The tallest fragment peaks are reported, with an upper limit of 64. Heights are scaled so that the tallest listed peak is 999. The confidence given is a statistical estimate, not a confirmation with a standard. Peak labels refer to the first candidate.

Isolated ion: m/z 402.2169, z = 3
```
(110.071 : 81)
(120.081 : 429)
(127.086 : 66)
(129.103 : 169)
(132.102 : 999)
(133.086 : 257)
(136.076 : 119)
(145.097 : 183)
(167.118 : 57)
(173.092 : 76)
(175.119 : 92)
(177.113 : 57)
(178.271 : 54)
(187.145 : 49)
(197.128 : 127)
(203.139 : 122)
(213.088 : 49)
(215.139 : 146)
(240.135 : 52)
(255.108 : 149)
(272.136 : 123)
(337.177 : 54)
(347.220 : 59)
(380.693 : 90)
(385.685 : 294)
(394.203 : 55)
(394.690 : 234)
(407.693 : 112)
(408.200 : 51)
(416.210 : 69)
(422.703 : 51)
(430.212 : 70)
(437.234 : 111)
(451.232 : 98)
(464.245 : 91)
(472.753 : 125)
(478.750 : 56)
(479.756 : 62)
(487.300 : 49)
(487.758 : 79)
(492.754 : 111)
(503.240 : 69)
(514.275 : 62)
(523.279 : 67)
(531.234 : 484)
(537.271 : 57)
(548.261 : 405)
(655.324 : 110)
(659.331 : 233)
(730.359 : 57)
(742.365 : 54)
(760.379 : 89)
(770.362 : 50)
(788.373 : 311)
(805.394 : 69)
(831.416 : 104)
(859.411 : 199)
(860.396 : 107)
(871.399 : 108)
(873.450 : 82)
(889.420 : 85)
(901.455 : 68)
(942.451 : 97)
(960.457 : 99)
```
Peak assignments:
- 132.102: y1
- 203.139: y2
- 255.108: b2-NH3
- 272.136: b2
- 385.685: b6-H2O^2
- 394.690: b6^2
- 416.210: internal-RMQ
- 451.232: b7^2
- 492.754: b8-H2O^2
- 503.240: a4
- 531.234: b4
- 537.271: b9^2
- 659.331: b5
- 760.379: a6
- 770.362: b6-H2O
- 788.373: b6
- 901.455: b7
Assignment: DRMQKEITAL
Match probability: 99%
Precursor error: +0.6 ppm
Intensity explained: 42%
Bond coverage: 7 of 9
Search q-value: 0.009
Measured neutral mass: 1203.629 Da

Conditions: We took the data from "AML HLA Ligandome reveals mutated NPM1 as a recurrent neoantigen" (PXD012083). Taxon: Homo sapiens. The sample: clinical group: acute myeloid leukemia; extract: HLA-bound peptides (immunoprecipitation). Which protease was used? None; the peptides were measured undigested. The fragments were produced by HCD.